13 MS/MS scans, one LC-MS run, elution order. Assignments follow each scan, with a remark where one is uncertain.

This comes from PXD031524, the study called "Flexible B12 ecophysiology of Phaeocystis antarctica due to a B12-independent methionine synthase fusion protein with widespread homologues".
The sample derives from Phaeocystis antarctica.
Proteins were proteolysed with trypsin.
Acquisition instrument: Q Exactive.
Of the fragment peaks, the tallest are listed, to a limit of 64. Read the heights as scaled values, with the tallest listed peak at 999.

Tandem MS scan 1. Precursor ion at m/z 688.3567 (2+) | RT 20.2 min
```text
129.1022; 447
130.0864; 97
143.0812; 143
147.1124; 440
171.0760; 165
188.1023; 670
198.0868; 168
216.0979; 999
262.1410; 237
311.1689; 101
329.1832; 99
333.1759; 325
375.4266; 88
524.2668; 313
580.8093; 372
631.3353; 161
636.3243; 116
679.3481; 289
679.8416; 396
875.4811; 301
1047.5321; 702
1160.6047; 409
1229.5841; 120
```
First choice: NTLGDSEK(+42.05)GVADK, probability 80%
Peak identities: y(1) 147.1124, y(2) 262.1410, y(3) 333.1759, y(8) 875.4811, y(10) 1047.5321, y(10)++ 524.2668, y(11) 1160.6047, y(11)++ 580.8093, y(12)++ 631.3353, b(2) 216.0979, b(3) 329.1832, b(12) 1229.5841, y(1)-H2O 129.1022, y(1)-NH3 130.0864, b(2)-H2O 198.0868, b(3)-H2O 311.1689, a(2) 188.1023, parent-H2O++ 679.3481, parent-NH3++ 679.8416

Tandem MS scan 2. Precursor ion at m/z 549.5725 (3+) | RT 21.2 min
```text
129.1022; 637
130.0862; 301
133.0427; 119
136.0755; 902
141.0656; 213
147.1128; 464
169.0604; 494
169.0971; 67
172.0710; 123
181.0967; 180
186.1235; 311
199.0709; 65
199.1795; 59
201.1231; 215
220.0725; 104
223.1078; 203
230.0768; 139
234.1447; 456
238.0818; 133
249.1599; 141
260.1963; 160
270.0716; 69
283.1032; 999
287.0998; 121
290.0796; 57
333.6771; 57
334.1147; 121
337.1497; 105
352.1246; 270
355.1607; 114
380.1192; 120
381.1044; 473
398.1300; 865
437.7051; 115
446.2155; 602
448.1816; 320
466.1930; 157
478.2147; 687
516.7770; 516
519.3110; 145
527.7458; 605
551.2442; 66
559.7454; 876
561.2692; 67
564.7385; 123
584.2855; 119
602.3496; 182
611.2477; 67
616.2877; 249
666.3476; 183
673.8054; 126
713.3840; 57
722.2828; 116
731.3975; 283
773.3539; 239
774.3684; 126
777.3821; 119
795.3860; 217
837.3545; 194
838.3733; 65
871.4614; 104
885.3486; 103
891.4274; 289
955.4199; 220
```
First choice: EGNDLYC(+57.02)EM(+15.99)K(+28.03)ESK, probability 90%
PTMs: carbamidomethylation on C7, oxidation on M9 and dimethylation on K10; Molecular formula: C67H107N17O27S2; Calculated mass: 1645.6964 Da; Precursor mass error: -0.4 ppm; Matched intensity: 64%; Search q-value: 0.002
Peak identities: y(1) 147.1128, y(2) 234.1447, y(4) 519.3110, y(5) 666.3476, y(5)++ 333.6771, y(6) 795.3860, y(7) 955.4199, y(7)++ 478.2147, y(8)++ 559.7454, y(9)++ 616.2877, y(10)++ 673.8054, y(1)-H2O 129.1022, y(1)-NH3 130.0862, y(5)-CH4SO 602.3496, y(6)-H2O 777.3821, y(7)-CH4SO 891.4274, y(7)-CH4SO++ 446.2155, y(8)-CH4SO++ 527.7458, y(9)-CH4SO++ 584.2855, b(2)-H2O 169.0604, b(3)-H2O 283.1032, b(4)-H2O 398.1300, int(GN) 172.0710, int(ND) 230.0768, int(GND) 287.0998, int(C(+57.02)E) 290.0796, immonium C(cam) 133.0427, immonium Y 136.0755

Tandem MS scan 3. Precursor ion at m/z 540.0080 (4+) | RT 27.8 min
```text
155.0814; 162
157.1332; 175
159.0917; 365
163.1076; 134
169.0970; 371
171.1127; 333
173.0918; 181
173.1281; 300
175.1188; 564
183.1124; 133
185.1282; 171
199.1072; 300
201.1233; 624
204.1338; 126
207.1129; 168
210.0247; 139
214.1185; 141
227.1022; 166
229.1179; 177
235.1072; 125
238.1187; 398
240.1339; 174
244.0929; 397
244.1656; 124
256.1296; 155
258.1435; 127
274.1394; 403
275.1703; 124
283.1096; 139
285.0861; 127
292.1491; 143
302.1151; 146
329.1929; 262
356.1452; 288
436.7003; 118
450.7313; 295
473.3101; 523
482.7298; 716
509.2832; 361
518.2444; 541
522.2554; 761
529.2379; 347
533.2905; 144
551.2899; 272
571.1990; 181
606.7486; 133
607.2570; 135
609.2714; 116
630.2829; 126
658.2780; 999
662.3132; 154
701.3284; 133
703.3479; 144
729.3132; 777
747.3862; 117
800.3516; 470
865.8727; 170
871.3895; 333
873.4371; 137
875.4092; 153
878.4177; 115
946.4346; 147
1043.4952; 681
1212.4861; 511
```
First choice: unknown

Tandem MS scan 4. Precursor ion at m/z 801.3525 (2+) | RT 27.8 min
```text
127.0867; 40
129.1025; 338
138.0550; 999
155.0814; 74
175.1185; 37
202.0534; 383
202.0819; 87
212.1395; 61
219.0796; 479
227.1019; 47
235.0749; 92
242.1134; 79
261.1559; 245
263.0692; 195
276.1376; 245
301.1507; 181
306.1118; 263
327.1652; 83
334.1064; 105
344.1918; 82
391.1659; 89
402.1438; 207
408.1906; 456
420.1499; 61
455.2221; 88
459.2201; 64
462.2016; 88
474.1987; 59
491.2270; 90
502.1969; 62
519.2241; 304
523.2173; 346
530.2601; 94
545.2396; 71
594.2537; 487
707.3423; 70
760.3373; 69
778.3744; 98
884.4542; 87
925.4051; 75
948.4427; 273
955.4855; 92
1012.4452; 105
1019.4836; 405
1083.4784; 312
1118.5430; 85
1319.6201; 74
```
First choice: AM(+15.99)SNVASM(+31.99)AIADMKN, probability 50%; alternatively AM(+15.99)SNVASMAIADM(+31.99)KN, probability 40%
Too few site-determining ions to place the modification firmly.
Peak identities for the leading candidate: y(2) 261.1559, y(8) 925.4051, y(9) 1012.4452, y(10) 1083.4784, b(2) 219.0796, b(3) 306.1118, b(4) 420.1499, b(5) 519.2241, b(2)-CH4SO 155.0814, b(3)-CH4SO 242.1134, b(4)-H2O 402.1438, b(5)-CH4SO 455.2221, b(5)-NH3 502.1969, a(5) 491.2270, int(SNV) 301.1507

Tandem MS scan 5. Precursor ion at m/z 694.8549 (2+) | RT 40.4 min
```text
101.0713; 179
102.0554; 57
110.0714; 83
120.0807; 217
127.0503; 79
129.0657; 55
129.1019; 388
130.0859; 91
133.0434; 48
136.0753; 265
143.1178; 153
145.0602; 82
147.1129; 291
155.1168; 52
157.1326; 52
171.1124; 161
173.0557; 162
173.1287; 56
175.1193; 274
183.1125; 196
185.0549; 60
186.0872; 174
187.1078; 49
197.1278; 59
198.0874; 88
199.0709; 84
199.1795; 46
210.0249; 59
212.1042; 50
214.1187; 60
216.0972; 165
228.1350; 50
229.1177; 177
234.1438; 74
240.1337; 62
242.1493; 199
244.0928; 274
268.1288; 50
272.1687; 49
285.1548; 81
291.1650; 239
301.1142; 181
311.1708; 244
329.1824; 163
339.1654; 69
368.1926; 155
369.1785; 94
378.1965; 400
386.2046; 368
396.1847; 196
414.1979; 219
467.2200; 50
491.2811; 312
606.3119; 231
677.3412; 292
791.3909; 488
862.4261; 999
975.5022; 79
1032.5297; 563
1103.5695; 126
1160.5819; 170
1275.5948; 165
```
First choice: LN(+0.98)GAGLANADLSGSK, probability 98%
PTMs: deamidation on N2; Molecular formula: C57H97N17O23; Calculated mass: 1387.6943 Da; Precursor mass error: +0.7 ppm; Matched intensity: 72%; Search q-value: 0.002
Peak identities: y(1) 147.1129, y(2) 234.1438, y(3) 291.1650, y(4) 378.1965, y(5) 491.2811, y(6) 606.3119, y(7) 677.3412, y(8) 791.3909, y(9) 862.4261, y(10) 975.5022, y(11) 1032.5297, y(12) 1103.5695, y(13) 1160.5819, y(14) 1275.5948, b(2) 229.1177, b(5) 414.1979, y(1)-H2O 129.1019, y(1)-NH3 130.0859, b(3)-H2O 268.1288, b(4)-H2O 339.1654, b(5)-H2O 396.1847, a(5) 386.2046, int(GA-CO) 101.0713, int(SG-H2O) 127.0503, int(GA) 129.0657, int(GL-CO) 143.1178, int(SG) 145.0602, int(GL) 171.1124, int(N(+0.98)G) 173.0557, int(AN) 186.0872, int(AGL) 242.1493, int(N(+0.98)GA) 244.0928, int(NAD) 301.1142

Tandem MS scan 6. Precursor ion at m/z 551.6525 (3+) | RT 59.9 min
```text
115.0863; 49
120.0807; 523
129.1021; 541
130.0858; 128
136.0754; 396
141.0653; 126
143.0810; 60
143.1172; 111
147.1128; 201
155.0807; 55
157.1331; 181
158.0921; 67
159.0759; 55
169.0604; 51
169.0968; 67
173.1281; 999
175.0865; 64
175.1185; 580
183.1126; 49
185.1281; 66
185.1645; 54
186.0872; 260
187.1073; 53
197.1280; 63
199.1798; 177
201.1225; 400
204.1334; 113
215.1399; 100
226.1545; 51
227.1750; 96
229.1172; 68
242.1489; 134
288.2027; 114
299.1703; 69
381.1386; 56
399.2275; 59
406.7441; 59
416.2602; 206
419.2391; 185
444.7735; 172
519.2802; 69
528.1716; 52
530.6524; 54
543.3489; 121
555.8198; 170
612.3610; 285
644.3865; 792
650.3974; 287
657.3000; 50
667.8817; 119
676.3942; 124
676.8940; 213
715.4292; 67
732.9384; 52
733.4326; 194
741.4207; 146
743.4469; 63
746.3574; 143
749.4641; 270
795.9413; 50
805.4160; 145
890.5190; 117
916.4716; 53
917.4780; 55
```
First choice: ANLQLVNRPIDQLR via the M+3 peak, probability 70%; alternatively ANLQ(+0.98)LVNRPIDQLR via the M+2 peak, probability 20%
Either deamidation, or the instrument picked a heavier isotope.
Peak identities for the leading candidate: y(1) 175.1185, y(2) 288.2027, y(3) 416.2602, y(6) 741.4207, y(9)++ 555.8198, y(10)++ 612.3610, y(11)++ 676.3942, y(12)++ 732.9384, b(2) 186.0872, b(3) 299.1703, y(3)-NH3 399.2275, y(11)-NH3++ 667.8817, b(2)-NH3 169.0604, a(2) 158.0921, y(11)++ iso1 676.8940

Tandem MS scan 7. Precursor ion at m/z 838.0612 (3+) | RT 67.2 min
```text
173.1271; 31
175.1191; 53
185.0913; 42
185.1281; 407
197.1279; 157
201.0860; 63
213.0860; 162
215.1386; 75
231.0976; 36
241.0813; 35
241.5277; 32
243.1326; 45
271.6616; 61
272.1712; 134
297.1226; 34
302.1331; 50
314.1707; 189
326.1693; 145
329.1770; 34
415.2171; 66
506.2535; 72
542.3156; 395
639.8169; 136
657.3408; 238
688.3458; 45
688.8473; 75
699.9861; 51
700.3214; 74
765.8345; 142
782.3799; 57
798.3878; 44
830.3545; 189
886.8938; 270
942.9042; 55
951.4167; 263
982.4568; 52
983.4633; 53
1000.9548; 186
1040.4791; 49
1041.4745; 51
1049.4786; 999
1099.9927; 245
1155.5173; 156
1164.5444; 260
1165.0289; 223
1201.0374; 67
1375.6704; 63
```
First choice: LAETPVELEE(+14.02)EEEEVDDNRPR, probability 15%; alternatively LAETPVELEEE(+14.02)EEEVDDNRPR, probability 15%; alternatively LAETPVELEEEE(+14.02)EEVDDNRPR, probability 15%; alternatively LAETPVELEEEEE(+14.02)EVDDNRPR, probability 15%
Too few site-determining ions to place the modification firmly.
Peak identities for the leading candidate: y(1) 175.1191, y(2) 272.1712, y(4) 542.3156, y(4)++ 271.6616, y(5) 657.3408, y(5)++ 329.1770, y(12)++ 765.8345, y(13)++ 830.3545, y(14)++ 886.8938, y(15)++ 951.4167, y(16)++ 1000.9548, y(17)++ 1049.4786, y(18)++ 1099.9927, b(2) 185.1281, b(3) 314.1707, b(4) 415.2171, y(8)-H2O 982.4568, y(8)-NH3 983.4633, y(15)-NH3++ 942.9042, y(17)-H2O++ 1040.4791, y(19)-H2O++ 1155.5173, int(PV) 197.1279, int(AE) 201.0860, int(ET-H2O) 213.0860, int(EL-CO) 215.1386, int(ET) 231.0976, int(EL) 243.1326, int(AET) 302.1331, int(PVE) 326.1693

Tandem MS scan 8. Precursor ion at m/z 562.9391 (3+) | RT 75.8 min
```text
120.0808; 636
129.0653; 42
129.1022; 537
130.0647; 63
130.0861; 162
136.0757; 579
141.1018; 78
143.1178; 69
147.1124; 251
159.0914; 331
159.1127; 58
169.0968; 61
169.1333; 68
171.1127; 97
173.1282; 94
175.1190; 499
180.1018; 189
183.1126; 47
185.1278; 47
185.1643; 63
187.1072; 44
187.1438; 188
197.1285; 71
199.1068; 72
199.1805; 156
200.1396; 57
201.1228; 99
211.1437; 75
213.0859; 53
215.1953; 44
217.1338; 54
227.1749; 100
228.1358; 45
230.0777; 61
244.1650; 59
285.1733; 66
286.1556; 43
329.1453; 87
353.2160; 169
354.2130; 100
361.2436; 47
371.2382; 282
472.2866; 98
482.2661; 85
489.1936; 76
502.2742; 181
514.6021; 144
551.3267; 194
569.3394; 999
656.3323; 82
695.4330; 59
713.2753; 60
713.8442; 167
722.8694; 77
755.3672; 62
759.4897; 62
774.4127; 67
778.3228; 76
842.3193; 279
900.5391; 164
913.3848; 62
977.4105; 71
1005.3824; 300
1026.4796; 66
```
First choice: LM(+15.99)DSIDEYIPTPVR + a sodium ion in place of a proton (+21.982 Da) (site open), probability 90%
Peak identities: y(1) 175.1190, y(3) 371.2382, y(4) 472.2866, y(5) 569.3394, y(5)++ 285.1733, y(11)++ 656.3323, y(12)++ 713.8442, b(6) 713.2753, b(7) 842.3193, b(8) 1005.3824, y(3)-NH3 354.2130, y(4)-NH3++ 228.1358, y(5)-H2O 551.3267, b(2)-CH4SO 197.1285, b(7)-CH4SO 778.3228, immonium Y 136.0757

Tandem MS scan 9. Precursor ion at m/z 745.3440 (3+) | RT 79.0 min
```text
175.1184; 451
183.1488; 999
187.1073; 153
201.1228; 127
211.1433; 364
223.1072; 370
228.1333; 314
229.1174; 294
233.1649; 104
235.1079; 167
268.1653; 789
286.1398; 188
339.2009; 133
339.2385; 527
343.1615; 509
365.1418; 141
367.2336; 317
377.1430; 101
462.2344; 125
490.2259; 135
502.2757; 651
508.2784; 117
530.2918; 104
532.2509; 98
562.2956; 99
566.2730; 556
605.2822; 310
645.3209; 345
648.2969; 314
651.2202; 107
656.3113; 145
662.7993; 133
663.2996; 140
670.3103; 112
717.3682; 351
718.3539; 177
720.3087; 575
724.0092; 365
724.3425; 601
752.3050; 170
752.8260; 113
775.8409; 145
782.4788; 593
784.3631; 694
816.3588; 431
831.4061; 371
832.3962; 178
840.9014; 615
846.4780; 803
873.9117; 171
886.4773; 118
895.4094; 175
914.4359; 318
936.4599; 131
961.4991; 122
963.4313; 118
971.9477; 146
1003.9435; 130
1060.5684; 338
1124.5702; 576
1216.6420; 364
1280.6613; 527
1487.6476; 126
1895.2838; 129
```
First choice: GGLDFLKDDENINSQPFM(+15.99)R with a sodium ion in place of a proton (+21.982 Da) (unlocalised), probability 35%
Peak identities: y(1) 175.1184, y(4) 566.2730, y(7) 895.4094, y(12)++ 752.3050, y(13)++ 816.3588, y(16)++ 1003.9435, b(3) 228.1333, b(4) 343.1615, b(5) 490.2259, b(12)++ 670.3103, y(4)-CH4SO 502.2757, y(6)-CH4SO 717.3682, y(7)-CH4SO 831.4061, y(12)-CH4SO++ 720.3087, y(16)-CH4SO++ 971.9477, a(5) 462.2344, parent-CH4SO+++ 724.0092, parent-CH4SO+++ iso1 724.3425

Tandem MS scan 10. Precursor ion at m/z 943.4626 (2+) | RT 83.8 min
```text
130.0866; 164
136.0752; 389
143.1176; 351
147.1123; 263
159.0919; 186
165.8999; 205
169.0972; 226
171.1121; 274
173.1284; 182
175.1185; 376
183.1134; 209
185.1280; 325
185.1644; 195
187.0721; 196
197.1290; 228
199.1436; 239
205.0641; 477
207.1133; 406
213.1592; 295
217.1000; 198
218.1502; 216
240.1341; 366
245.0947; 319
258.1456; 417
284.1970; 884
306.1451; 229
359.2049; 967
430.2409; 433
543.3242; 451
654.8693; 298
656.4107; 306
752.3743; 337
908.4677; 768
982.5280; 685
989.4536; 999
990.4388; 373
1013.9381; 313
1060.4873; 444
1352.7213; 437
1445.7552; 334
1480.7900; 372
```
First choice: M(+15.99)GAEQEQLYYLLAPSR via the M+1 peak, probability 99%
PTMs: oxidation on M1; Molecular formula: C83H129N21O27S; Calculated mass: 1883.9087 Da; Matched intensity: 32%; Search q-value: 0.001
Peak identities: y(1) 175.1185, y(3) 359.2049, y(4) 430.2409, y(5) 543.3242, y(6) 656.4107, y(8) 982.5280, y(11) 1352.7213, y(12) 1480.7900, b(2) 205.0641, immonium Y 136.0752

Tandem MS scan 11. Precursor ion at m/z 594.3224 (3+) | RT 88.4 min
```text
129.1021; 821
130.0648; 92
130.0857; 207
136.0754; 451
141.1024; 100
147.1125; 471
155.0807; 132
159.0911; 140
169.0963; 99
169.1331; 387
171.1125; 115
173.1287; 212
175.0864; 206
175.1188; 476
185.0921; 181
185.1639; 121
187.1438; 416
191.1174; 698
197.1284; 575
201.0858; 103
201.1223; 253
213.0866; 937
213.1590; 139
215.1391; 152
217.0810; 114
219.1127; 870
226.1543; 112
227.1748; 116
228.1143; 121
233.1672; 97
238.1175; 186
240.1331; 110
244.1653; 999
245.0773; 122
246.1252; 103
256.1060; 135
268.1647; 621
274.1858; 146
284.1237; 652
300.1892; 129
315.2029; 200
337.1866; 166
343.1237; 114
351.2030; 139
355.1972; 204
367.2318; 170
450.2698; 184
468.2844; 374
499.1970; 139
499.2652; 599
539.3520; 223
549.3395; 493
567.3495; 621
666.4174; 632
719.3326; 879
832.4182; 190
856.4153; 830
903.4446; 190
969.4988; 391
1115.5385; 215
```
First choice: VPVASLVPDALSDW(+15.99)APK, probability 70%
Peak identities: y(1) 147.1125, y(2) 244.1653, y(3) 315.2029, y(6) 719.3326, y(7) 832.4182, y(10) 1115.5385, b(2) 197.1284, b(4) 367.2318, b(6) 567.3495, b(7) 666.4174, y(1)-H2O 129.1021, y(1)-NH3 130.0857, y(2)-H2O 226.1543, y(4)-H2O 499.2652, b(6)-H2O 549.3395, a(2) 169.1331, a(6) 539.3520, int(PVA) 268.1647, int(PDA) 284.1237, int(SLV) 300.1892, int(PVAS) 355.1972, int(PVASL) 468.2844, immonium W 159.0911

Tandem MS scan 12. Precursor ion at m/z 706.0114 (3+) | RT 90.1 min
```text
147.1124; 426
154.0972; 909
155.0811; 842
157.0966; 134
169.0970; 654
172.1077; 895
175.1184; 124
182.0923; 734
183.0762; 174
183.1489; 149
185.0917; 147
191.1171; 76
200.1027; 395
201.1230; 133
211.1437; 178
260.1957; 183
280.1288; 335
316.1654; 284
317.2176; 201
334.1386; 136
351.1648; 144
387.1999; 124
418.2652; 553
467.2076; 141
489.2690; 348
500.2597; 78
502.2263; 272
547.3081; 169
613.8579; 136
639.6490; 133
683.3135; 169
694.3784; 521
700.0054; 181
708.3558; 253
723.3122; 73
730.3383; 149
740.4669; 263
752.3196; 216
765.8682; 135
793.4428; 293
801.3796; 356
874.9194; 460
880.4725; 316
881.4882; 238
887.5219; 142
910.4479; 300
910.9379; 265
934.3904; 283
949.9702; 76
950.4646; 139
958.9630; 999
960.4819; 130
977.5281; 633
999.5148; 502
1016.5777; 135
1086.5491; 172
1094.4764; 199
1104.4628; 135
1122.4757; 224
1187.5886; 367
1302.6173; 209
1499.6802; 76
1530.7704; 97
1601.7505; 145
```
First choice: unidentified

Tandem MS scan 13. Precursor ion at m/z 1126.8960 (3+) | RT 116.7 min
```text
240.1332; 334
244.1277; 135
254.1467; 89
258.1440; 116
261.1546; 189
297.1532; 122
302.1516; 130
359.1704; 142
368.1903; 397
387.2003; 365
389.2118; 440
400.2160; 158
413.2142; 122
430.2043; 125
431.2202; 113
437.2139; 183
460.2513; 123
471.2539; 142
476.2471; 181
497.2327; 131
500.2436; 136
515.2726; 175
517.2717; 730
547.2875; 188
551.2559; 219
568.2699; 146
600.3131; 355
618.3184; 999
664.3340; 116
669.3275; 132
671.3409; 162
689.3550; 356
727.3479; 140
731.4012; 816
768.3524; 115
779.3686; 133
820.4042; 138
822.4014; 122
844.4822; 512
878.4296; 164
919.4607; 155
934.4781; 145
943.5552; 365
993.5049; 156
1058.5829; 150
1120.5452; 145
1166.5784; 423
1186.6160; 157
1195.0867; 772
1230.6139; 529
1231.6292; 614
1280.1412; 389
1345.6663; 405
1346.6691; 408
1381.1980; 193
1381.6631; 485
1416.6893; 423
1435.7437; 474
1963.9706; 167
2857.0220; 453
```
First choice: DEIFIAMGKALDFIDPDKLSM(+15.99)SVVLTAMNR with a sodium ion in place of a proton (+21.982 Da); the site is not settled, probability 35%; alternatively DEIFIAMGKALDFIDPDKLSMSVVLTAM(+15.99)NR plus a sodium ion in place of a proton (+21.982 Da), site not determined, probability 5%
Too few site-determining ions to place the modification firmly.
Peak identities for the leading candidate: y(23)++ 1280.1412, y(24)++ 1345.6663, y(25)++ 1381.1980, b(5) 618.3184, b(6) 689.3550, b(7) 820.4042, b(21)++ 1195.0867, y(10)-NH3 1120.5452, b(5)-H2O 600.3131, b(6)-H2O 671.3409, b(26)-H2O++ 1435.7437